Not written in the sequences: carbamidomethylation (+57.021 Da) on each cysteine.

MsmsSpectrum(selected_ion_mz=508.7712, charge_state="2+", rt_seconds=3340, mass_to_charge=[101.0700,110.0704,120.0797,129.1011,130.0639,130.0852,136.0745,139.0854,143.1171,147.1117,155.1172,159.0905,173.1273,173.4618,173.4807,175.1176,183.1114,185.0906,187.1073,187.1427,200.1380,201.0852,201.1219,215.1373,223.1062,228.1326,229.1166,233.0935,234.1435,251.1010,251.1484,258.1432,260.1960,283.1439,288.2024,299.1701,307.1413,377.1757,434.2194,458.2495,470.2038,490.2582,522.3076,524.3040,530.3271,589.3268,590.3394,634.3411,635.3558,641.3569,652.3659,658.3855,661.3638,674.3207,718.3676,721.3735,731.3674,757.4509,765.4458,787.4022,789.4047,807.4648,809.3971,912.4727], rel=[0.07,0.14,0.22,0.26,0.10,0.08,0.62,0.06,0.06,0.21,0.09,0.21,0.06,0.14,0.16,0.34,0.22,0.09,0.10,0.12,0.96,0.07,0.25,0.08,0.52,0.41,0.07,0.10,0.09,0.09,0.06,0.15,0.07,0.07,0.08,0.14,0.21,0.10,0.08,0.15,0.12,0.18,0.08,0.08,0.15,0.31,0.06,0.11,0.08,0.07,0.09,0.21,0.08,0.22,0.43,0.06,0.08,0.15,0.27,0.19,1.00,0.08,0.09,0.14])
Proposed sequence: NLAEVLSDR
Confidence: firm
Modified residues: none
Molecular formula: C42H73N13O16
Error: -1.9 ppm
Observed mass: 1015.528 Da
Order not shown by the fragments: N1-L2, S7-D8
Peak identities:
175.1176 y1
200.1380 a2
228.1326 b2
299.1701 b3
377.1757 y3
490.2582 y4
589.3268 y5
718.3676 y6
789.4047 y7

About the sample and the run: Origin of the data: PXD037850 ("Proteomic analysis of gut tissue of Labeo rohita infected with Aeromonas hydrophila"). The sample was obtained from Labeo rohita. The sample: material: intestine tissue; treatment: vehicle (PBS injection); time: 48 hours post infection. The proteins were cleaved with trypsin. Instrument = Orbitrap Fusion; fragmentation = HCD.